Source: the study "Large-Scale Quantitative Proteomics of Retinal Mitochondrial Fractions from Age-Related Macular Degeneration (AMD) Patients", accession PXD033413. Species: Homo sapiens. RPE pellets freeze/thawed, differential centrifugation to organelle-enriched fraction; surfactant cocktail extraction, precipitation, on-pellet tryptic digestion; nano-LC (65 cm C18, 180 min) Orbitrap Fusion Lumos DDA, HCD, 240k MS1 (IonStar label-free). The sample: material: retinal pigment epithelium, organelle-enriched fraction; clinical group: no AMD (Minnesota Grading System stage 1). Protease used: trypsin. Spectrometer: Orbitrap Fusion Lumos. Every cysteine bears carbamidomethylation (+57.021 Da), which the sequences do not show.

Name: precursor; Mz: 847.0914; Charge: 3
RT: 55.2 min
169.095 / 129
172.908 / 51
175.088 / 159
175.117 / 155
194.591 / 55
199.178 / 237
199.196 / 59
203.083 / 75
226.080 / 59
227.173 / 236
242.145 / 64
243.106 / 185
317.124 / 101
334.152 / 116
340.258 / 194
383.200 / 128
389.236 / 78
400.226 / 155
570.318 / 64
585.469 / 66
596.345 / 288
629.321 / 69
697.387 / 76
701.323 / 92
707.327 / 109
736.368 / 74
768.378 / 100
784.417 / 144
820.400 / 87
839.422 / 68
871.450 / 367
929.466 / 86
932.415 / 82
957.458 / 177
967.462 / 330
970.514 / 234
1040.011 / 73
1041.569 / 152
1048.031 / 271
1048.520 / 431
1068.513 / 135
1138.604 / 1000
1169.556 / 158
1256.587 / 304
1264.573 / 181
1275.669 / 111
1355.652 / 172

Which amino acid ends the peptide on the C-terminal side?
R, arginine.

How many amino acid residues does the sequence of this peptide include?
Residue count: 23.

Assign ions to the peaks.
m/z 175.117: y1
m/z 400.226: y3
m/z 596.345: y5
m/z 697.387: y6
m/z 784.417: y7
m/z 871.450: y8
m/z 970.514: y9
m/z 1041.569: y10
m/z 1138.604: y11
m/z 1275.669: y12
m/z 1048.031: y19++
m/z 203.083: b2
m/z 317.124: b3
m/z 1264.573: b11
m/z 701.323: b12++
m/z 383.200: y3-NH3
m/z 629.321: y12-H2O++
m/z 175.088: a2
m/z 169.095: internal PA
m/z 243.106: internal NQ

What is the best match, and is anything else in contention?
AMNQPLNHMNLHPAVSSTPVPQR
Match confidence: 99%
Probably mixed in: LLIVSTTPYSEKDTK, charge 2, m/z 847.96; its peaks: b2 227.173, b3 340.258, y8 967.462, y9 1068.513, y10 1169.556, y11 1256.587, y12 1355.652